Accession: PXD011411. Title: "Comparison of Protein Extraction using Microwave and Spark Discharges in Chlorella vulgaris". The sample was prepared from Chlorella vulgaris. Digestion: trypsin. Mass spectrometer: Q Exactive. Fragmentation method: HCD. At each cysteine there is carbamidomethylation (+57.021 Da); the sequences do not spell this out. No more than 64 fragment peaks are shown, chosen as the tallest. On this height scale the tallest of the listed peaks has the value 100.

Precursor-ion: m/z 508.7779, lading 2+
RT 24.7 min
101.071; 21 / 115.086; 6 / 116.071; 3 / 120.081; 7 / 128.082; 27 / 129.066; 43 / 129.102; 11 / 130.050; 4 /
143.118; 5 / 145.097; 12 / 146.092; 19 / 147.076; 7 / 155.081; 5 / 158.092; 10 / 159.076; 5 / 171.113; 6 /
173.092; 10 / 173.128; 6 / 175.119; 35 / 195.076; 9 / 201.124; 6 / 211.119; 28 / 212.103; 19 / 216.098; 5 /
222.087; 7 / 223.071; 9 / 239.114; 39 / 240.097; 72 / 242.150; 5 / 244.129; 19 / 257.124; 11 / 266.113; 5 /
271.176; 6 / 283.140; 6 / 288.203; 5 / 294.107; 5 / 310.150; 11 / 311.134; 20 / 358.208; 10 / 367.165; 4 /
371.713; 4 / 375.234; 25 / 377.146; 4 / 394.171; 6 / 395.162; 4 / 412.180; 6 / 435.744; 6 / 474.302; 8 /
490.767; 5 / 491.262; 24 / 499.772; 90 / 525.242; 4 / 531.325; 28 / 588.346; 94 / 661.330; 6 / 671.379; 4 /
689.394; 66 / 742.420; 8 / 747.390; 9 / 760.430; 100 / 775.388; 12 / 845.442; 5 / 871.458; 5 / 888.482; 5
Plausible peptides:
1. QQATGGVSLR [near certain, 99%]
Error: +0.2 ppm
Bonds covered: 9 of 9
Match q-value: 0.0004
Protein match: Uncharacterized protein (D9Q98_006435, A0A9D4TKD1)
Protein positions: 16-25
Observed mass: 1015.541 Da
Peak labels: {"175.119": "y1", "288.203": "y2", "375.234": "y3", "474.302": "y4", "531.325": "y5", "588.346": "y6", "689.394": "y7", "760.430": "y8", "888.482": "y9", "257.124": "b2", "158.092": "y1-NH3", "271.176": "y2-NH3", "358.208": "y3-NH3", "671.379": "y7-H2O", "742.420": "y8-H2O", "371.713": "y8-H2O++", "871.458": "y9-NH3", "435.744": "y9-H2O++", "239.114": "b2-H2O", "240.097": "b2-NH3", "310.150": "b3-H2O", "311.134": "b3-NH3", "412.180": "b4-NH3", "525.242": "b6-H2O", "101.071": "a1", "499.772": "prec-H2O++", "145.097": "int AT-CO", "155.081": "int AT-H2O", "159.076": "int TG", "173.092": "int AT", "173.128": "int SL-CO", "201.124": "int SL", "216.098": "int TGG", "244.129": "int GVS"}